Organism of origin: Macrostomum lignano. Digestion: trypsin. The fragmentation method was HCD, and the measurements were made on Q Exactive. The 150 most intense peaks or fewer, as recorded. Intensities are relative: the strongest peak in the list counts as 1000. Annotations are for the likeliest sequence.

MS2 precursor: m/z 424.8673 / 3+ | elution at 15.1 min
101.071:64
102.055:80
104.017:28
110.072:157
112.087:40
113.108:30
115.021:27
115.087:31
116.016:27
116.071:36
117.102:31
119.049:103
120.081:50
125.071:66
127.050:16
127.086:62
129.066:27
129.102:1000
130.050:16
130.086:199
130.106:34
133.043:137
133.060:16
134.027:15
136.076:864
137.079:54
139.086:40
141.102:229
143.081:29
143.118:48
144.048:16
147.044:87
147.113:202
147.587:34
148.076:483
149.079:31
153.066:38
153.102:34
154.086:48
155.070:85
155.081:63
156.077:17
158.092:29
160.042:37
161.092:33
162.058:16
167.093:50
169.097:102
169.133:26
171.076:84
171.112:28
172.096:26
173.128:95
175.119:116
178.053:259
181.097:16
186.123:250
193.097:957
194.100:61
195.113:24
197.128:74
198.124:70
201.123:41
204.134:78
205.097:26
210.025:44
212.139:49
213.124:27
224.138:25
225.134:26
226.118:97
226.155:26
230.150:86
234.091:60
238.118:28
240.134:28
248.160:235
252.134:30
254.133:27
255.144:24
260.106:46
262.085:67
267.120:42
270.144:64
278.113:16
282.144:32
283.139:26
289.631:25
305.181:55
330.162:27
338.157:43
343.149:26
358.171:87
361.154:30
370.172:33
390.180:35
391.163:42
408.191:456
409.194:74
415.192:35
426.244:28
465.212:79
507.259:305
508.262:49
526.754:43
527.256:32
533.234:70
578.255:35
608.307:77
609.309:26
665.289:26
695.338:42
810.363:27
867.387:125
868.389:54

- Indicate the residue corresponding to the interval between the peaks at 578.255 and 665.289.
  Subtraction gives 87.034, which matches the residue mass of serine (S) (87.032).

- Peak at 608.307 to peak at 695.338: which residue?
  The separation is 87.031, consistent with serine (S) at residue mass 87.032.

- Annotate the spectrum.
  116.071 (y2-NH3^2), 129.102 (y1-H2O), 130.086 (y1-NH3), 130.106 (y1-H2O iso1), 133.043 (imm C(cam)), 136.076 (imm Y), 137.079 (imm Y iso1), 147.113 (y1), 173.128 (TV-CO internal), 186.123 (GK internal), 193.097 (a1), 194.100 (a1 iso1), 201.123 (TV internal), 230.150 (y2-H2O), 234.091 (C[+57.0215]T-CO internal), 248.160 (y2), 254.133 (y4^2), 260.106 (b2-H2O), 262.085 (C[+57.0215]T internal), 278.113 (b2), 289.631 (b5^2), 358.171 (GKGD internal), 361.154 (TVC[+57.0215] internal), 390.180 (y3-H2O), 391.163 (y3-NH3), 408.191 (y3), 409.194 (y3 iso1), 507.259 (y4), 508.262 (y4 iso1), 526.754 (y10^2), 527.256 (y10^2 iso1), 578.255 (b5), 608.307 (y5), 609.309 (y5 iso1), 665.289 (b6), 695.338 (y6), 810.363 (y7), 867.387 (y8), 868.389 (y8 iso1)

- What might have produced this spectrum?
  - [+57.0215]-YGKGDSTVC[+57.0215]TK (probable, 85%)

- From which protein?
  WSC domain-containing protein (BOX15_Mlig032065g1, A0A267G580), residues 1158 to 1168 (shared; other genes: 5).

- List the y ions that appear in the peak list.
  y1, y2, y3, y4, y5, y6, y7, y8 and y10.

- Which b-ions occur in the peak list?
  b2, b5 and b6.

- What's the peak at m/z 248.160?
  m/z 248.160 is assigned as y2, that is, the last 2 residues (TK), charge 1+.